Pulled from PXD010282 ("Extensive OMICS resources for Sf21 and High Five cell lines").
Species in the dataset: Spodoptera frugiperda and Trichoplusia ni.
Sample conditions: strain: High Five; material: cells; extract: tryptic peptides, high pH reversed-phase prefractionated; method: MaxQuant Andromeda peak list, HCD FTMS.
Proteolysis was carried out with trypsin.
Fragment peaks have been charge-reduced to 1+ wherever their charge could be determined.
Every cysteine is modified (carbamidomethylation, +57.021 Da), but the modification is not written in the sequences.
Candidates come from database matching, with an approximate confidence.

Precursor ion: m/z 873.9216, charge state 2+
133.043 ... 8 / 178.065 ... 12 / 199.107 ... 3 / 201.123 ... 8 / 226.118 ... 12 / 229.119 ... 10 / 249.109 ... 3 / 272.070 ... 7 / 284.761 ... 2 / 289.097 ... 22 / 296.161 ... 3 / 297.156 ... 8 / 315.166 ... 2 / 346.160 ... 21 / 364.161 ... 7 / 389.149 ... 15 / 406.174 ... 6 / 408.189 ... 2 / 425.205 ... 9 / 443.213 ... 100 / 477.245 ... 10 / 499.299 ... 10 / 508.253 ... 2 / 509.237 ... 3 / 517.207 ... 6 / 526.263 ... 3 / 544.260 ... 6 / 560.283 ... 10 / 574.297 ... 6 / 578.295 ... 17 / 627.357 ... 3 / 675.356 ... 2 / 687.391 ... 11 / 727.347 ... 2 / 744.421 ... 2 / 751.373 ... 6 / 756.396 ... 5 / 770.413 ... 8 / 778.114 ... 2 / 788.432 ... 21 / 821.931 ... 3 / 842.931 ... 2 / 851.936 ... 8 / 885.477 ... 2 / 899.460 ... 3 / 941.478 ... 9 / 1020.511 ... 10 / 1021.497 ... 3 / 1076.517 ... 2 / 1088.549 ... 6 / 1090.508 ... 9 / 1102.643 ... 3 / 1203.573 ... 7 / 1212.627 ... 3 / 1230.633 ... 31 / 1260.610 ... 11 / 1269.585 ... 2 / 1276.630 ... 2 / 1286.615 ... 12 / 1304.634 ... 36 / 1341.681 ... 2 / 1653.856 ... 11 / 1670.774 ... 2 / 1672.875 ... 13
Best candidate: VECQPLPEHITPPTE [0.99]
Molecular formula: C76H119N19O26S
Error: -0.5 ppm
Bonds covered: 9 of 14
Residues the ladder does not order: V1-E2, P5-L6, P7-H9, T14-E15
Assignments: 249.109: y2, 346.160: y3, 443.213: y4, 544.260: y5, 1020.511: y9, 1230.633: y11, 229.119: b2, 389.149: b3, 517.207: b4, 727.347: b6, 1090.508: b9, 1203.573: b10, 1304.634: b11, 425.205: y4-H2O, 1212.627: y11-H2O, 1341.681: y12-NH3, 1286.615: b11-H2O, 201.123: a2, 1276.630: a11, 199.107: int TP, 226.118: int QP, 289.097: int CQ, 296.161: int TPP, 364.161: int PEH, 477.245: int LPEH, 574.297: int PLPEH, 578.295: int PEHIT, 133.043: immonium C(cam)